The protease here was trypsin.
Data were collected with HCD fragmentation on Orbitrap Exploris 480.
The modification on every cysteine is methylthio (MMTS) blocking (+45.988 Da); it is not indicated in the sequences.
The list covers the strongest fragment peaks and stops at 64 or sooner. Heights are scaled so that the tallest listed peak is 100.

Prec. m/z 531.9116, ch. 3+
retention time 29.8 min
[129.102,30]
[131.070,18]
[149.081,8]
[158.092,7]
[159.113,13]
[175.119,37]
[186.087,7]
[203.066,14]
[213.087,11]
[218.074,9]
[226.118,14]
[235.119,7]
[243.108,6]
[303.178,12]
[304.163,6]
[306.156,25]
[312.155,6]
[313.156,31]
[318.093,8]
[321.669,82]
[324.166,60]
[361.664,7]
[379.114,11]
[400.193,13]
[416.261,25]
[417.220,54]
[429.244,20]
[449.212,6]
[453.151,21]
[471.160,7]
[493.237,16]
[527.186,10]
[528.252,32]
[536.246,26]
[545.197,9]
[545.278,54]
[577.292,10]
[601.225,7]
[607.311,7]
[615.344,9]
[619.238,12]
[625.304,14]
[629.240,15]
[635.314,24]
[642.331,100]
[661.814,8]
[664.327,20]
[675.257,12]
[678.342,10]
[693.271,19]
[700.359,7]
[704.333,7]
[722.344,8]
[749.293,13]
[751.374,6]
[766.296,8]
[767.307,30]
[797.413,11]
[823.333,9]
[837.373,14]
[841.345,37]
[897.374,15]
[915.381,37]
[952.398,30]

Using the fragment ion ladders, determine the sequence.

Precursor m/z = 531.9116, charge = 3+, neutral mass = 1592.713 Da.

y ladder from the C-terminus, baseline water + proton = 19.018:
y1 175.119: +156.101 = R
y2 303.178: +128.059 = Q
y3 417.220: +114.042 = N
y4 545.278: +128.058 = Q
y5 642.331: +97.053 = P
From the last y ion up to MH+: 951.39 = a gap that this step does not resolve

b series, N-terminal end first, starting from the mass of a proton (1.007):
b? 324.166: +323.159 = a gap that this step does not resolve
b? 536.246: +212.080 = possibly D + P
b? 635.314: +99.068 = V
b? 722.344: +87.030 = S
b? 837.373: +115.029 = D
b? 952.398: +115.025 = D

Result: <323.159><212.080>VSDDPQNQR, incomplete where a mass is shown.

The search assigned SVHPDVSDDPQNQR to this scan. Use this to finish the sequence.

323.159 = SVH (calculated 323.159)
212.080 = PD (calculated 212.080)
The whole peptide comes to 1592.718 Da, against 1592.713 measured.

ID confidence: confident
Annotated peaks:
158.09 → y1-NH3
159.11 → a2
175.12 → y1
203.07 → internal SD
213.09 → internal PD
226.12 → internal PQ
235.12 → internal HP
243.11 → internal QN
303.18 → y2
306.16 → b3-H2O
312.16 → internal PDV
313.16 → y5-NH3++
318.09 → internal SDD
321.67 → y5++
324.17 → b3
400.19 → y3-NH3
417.22 → y3
449.21 → internal VHPD
528.25 → y4-NH3
536.25 → b5
545.28 → y4
625.30 → y5-NH3
629.24 → internal PDVSDD
635.31 → b6
642.33 → y5
704.33 → b7-H2O
722.34 → b7
837.37 → b8
952.40 → b9